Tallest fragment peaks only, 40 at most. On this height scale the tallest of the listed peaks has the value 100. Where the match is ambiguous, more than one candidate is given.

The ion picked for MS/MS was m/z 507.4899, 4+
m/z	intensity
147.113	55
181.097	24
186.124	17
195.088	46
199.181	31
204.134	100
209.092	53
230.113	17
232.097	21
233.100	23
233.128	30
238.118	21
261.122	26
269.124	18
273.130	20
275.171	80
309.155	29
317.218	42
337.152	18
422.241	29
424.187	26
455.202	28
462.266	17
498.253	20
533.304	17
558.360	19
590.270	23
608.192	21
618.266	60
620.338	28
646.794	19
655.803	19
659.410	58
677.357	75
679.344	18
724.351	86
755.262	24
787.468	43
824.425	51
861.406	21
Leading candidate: GHPYYVGTQYHPEYTSK
ID confidence: confident
Next best: none
PTMs: none; Monoisotopic mass: 2025.9221 Da; Precursor error: +4.1 ppm; Explained intensity: 29%; Cleavages seen: 8 of 16; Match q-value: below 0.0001; Measured neutral mass: 2025.930 Da
Fragment matches:
- y1, 147.11
- b2, 195.09
- internal PYY, 424.19
- b4, 455.20
- y4, 498.25
- a5, 590.27
- b5, 618.27
- y11-18(2+), 646.79
- y11(2+), 655.80
- y6, 724.35
- y7, 861.41
Likely also present: STFGSALSSR (2+, m/z 506.76): y4 462.27, y5 533.30, y6 620.34, y7 677.36, y8 824.43

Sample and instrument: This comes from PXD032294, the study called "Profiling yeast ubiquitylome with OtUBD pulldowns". Species: Saccharomyces cerevisiae. The digestion used trypsin. Spectrometer: Q Exactive.